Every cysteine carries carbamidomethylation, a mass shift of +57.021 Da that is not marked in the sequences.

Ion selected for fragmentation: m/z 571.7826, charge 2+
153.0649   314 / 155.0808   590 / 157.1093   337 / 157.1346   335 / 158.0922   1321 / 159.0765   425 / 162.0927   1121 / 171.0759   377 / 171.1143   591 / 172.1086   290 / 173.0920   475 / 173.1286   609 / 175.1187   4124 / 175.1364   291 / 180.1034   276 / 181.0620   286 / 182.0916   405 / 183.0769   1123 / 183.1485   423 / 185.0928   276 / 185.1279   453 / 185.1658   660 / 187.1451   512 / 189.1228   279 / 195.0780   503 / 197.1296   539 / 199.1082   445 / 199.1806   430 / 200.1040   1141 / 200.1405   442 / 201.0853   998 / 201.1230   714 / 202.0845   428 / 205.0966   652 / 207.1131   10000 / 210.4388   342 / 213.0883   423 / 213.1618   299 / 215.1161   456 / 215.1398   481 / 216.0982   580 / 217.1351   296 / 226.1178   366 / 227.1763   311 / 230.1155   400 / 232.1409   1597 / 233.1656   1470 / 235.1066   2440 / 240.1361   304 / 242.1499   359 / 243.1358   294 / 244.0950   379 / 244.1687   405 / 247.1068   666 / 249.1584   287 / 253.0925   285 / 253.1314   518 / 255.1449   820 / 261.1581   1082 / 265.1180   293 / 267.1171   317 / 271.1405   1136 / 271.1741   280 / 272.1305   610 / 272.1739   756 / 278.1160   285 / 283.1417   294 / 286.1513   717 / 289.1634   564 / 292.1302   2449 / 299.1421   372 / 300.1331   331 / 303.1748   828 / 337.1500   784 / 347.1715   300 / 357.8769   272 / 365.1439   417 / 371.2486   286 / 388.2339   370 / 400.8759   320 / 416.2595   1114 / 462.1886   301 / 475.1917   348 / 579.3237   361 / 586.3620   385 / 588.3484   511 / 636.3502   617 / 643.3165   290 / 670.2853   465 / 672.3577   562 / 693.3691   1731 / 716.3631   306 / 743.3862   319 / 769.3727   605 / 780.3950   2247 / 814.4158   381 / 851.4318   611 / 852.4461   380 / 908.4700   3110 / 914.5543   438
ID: SFGASGGYIAGR, very strong
PTMs: none
Monoisotopic mass: 1141.5516 Da
Precursor error: -0.9 ppm
Bonds covered: 10 of 11
Residues whose order the peaks leave open: S1-F2
Assigned peaks: 157.1093 y_1-H2O, 157.1346 int IA-CO, 158.0922 y_1-NH3, 159.0765 int AS, 175.1187 y_1, 185.1279 int IA, 205.0966 int FG, 207.1131 a_2, 215.1161 y_2-NH3, 216.0982 int GAS, 232.1409 y_2, 235.1066 b_2, 242.1499 int IAG, 286.1513 y_3-NH3, 292.1302 b_3, 303.1748 y_3, 365.1439 int SGGY, 416.2595 y_4, 579.3237 y_5, 636.3502 y_6, 693.3691 y_7, 780.3950 y_8, 851.4318 y_9, 908.4700 y_10

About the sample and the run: Source organism: Homo sapiens. The sample: material: chorionic villus. The peptides come from proteins digested with trypsin. Instrument = Q Exactive.